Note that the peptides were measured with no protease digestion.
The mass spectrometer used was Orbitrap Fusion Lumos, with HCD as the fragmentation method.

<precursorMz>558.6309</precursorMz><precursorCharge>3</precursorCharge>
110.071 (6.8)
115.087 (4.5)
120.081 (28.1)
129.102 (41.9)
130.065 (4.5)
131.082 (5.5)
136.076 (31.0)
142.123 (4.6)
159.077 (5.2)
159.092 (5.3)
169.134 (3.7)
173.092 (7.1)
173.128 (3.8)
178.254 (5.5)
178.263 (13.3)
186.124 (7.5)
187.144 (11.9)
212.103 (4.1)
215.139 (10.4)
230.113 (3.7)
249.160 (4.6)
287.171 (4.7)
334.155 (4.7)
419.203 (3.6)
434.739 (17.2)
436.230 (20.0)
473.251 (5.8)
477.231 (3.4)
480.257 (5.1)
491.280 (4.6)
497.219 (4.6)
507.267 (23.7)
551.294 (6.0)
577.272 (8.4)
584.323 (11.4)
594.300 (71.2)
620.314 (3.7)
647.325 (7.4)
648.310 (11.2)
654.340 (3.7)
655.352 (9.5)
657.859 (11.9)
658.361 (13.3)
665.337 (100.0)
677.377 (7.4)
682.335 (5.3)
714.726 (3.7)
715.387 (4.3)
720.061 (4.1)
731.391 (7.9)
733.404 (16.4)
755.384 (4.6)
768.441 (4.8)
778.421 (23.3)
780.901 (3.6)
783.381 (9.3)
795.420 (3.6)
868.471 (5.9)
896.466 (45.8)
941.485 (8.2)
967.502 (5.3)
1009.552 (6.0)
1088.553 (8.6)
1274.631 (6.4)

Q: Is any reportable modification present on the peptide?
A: No reportable modification.

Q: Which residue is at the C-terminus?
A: N, that is, asparagine.

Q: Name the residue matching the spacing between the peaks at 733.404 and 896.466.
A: The spacing of 163.062 matches tyrosine (Y), whose residue mass is 163.063.

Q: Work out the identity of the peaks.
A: 120.081: imm. F, 131.082: int TG-CO, 136.076: imm. Y, 159.077: int TG, 159.092: imm. W, 186.124: int GK, 187.144: a2, 212.103: int ASA-H2O, 215.139: b2, 230.113: int ASA, 287.171: int TGK, 334.155: int WF, 419.203: y3-NH3, 436.230: y3, 473.251: int TGKW, 497.219: int WFY, 507.267: y4, 577.272: y5-NH3, 594.300: y5, 647.325: y6-H2O, 648.310: y6-NH3, 665.337: y6, 715.387: b6-H2O, 733.404: b6, 778.421: y7, 780.901: y13^2, 868.471: a7, 896.466: b7, 941.485: y8, 1009.552: b8, 1088.553: y9, 1274.631: y10

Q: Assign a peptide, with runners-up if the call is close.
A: ITGKWFYIASAFRN, very strong, 99%

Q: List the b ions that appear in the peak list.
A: b2, b6, b7 and b8.

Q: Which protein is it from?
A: Alpha-1-acid glycoprotein 2 (ORM2, P19652), residues 39 to 52 (other genes whose proteins hold it: 1).

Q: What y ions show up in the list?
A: y3, y4, y5, y6, y7, y8, y9, y10 and y13.